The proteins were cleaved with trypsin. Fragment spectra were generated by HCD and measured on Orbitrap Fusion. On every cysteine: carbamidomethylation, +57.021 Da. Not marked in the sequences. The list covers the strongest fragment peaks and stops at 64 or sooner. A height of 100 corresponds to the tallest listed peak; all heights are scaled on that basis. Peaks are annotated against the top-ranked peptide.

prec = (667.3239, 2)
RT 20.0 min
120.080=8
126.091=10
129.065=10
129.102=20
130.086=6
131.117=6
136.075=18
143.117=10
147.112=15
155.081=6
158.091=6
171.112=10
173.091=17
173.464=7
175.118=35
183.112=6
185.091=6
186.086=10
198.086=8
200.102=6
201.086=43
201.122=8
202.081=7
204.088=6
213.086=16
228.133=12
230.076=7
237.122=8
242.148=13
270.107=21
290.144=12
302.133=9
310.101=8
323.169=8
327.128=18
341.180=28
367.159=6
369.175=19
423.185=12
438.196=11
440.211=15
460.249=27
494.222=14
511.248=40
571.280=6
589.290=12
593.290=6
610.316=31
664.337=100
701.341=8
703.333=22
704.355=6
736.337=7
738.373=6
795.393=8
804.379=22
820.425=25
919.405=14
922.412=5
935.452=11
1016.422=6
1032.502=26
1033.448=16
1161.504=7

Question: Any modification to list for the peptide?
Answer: None.

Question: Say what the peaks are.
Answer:
y1 +R: 175.118
y5: 664.337
y7 +GV: 820.425
y8 +D: 935.452
y9 +P: 1032.502
b2 +AE: 201.086
b3 +T: 302.133
y1-NH3: 158.091
a2: 173.091
int(PDG): 270.107
int(PDGV): 369.175
Y immonium: 136.075

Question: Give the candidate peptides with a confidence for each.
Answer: AETPDGVPYQTR
Confidence: 0.99

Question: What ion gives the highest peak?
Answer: The peak at m/z 664.337 belongs to y5, i.e. the last 5 residues (PYQTR), charge 1+.

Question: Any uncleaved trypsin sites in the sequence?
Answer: None present.

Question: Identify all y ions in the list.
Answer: y1, y5, y7, y8 and y9.

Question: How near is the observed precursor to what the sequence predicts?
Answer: The computed m/z is 667.3228; the error is therefore +1.7 ppm.